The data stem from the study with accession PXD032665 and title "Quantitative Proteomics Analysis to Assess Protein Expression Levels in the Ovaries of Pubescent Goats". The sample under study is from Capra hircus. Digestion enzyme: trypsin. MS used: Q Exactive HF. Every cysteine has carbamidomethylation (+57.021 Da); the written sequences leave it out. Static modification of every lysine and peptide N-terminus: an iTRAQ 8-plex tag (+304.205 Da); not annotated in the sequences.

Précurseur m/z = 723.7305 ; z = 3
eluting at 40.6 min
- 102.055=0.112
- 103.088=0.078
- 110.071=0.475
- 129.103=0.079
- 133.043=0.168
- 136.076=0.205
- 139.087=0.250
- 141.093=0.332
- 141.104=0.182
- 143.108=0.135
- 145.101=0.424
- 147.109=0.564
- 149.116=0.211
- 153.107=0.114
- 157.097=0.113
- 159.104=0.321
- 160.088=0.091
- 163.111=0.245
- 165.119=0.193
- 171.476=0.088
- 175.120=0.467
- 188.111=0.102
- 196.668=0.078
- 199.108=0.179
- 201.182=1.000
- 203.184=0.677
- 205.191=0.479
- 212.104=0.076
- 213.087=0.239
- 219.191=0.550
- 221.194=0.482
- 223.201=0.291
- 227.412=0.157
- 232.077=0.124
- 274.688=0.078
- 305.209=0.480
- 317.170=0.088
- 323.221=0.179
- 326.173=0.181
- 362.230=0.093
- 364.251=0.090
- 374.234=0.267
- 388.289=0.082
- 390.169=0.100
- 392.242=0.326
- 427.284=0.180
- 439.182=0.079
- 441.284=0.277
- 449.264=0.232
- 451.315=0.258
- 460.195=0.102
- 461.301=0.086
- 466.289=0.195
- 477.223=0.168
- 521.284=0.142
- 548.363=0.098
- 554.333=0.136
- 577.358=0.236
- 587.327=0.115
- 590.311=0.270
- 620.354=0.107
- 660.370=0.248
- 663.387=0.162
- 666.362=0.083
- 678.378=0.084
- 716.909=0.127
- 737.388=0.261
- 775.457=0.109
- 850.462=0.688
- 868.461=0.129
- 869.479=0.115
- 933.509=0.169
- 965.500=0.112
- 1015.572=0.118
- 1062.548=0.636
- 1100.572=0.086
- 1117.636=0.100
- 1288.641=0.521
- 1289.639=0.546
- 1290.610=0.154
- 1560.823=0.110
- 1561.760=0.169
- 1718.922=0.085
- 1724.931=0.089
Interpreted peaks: y1 = 175.120, y4 = 477.223, y5 = 590.311, y6 = 737.388, y7 = 850.462, y8 = 965.500, y9 = 1062.548, y11 = 1288.641, b1 = 392.242, b2 = 449.264, b3++ = 441.284, b5++ = 554.333, b7++ = 660.370, b8++ = 716.909, y4-NH3 = 460.195, a1 = 364.251, int. PDI = 326.173, int. PEPD = 439.182, Imm-E = 102.055, Imm-C(cam) = 133.043, y11 isotope = 1289.639
Top hit: SGKPEPDIFLACAR (prob. 0.99)
Formula: C82[13C]14H157N25[15N]2O27S | Calculated mass: 2168.1873 Da | Precursor error: -8.1 ppm | Matched intensity: 31% | Backbone bonds with an ion: 10 of 13 | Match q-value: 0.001 | Protein's organism: Capra hircus | Measured neutral mass: 2168.170 Da